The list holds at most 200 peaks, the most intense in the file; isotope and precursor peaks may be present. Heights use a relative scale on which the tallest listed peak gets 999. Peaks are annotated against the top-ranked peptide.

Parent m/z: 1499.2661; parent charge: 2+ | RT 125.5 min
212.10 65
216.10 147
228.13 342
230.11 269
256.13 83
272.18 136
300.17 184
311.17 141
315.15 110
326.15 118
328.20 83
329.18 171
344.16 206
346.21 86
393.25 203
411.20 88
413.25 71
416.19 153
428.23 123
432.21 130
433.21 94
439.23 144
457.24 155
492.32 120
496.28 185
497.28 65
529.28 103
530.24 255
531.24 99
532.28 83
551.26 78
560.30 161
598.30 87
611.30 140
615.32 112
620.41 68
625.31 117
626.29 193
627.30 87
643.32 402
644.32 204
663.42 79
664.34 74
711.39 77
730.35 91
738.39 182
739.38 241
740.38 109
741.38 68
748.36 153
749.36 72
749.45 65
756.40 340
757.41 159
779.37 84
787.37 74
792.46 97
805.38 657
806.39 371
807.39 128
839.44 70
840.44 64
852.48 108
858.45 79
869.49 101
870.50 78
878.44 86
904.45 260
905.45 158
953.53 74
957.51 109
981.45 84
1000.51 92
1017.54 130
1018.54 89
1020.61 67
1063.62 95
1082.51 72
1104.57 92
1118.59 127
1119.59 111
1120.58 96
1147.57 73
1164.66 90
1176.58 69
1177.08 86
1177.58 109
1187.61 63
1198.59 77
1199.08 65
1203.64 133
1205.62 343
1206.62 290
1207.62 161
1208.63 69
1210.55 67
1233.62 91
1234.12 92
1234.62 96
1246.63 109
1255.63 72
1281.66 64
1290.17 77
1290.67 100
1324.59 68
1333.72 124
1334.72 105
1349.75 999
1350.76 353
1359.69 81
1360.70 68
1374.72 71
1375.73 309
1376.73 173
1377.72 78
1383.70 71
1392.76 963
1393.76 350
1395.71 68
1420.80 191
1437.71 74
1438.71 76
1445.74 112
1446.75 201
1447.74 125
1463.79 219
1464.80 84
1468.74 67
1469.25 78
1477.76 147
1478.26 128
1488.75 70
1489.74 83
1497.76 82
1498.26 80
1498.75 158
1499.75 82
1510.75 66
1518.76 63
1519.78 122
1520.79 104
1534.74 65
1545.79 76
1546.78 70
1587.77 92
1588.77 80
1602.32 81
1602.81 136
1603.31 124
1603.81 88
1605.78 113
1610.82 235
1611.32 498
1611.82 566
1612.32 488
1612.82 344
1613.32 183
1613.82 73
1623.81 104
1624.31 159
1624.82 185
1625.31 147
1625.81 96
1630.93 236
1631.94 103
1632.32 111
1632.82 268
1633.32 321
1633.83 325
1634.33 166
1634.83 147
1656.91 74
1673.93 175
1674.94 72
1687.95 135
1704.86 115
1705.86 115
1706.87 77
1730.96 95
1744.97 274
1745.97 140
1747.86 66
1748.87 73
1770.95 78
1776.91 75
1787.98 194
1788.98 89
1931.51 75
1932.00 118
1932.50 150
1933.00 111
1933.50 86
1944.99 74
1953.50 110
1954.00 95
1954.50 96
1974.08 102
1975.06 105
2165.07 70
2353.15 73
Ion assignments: internal GGP (212.10), internal TQGG (344.16), y3 (393.25), y4 (492.32), b5-H2O (532.28), y5 (663.42), y6 (792.46), b9 (981.45), y9 (1063.62), b10 (1082.51), y10 (1164.66), b11 (1210.55), b13 (1324.59), y12-NH3 (1375.73), y12-NH3 M+1 (1376.73), y12-NH3 M+2 (1377.72), y12 (1392.76), y12 M+1 (1393.76), y13 (1463.79), y13 M+1 (1464.80), b15 (1534.74), b16-H2O (1587.77), b16-H2O M+1 (1588.77), b16 (1605.78), y15-NH3 (1656.91), y15 (1673.93), y15 M+1 (1674.94), y16 (1730.96), y17-NH3 (1770.95), y17 (1787.98), y17 M+1 (1788.98)
Leading candidate: YLSSVSSQETQGGPLAPMTGTIEK(+43.01)VFVK
Est. probability: 0.40
Measured neutral mass: 2996.518 Da

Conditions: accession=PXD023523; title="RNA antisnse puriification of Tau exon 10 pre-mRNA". Sample species: Homo sapiens. Recorded for this sample: strain: SH-SY5Y; material: cells; genotype: stably expressing Tau minigene; treatment: GAPDH mRNA probe pull-down (control); extract: RNA antisense purification after UV crosslinking. Proteins were subjected to digestion with trypsin. Data were collected with HCD fragmentation on Q Exactive HF.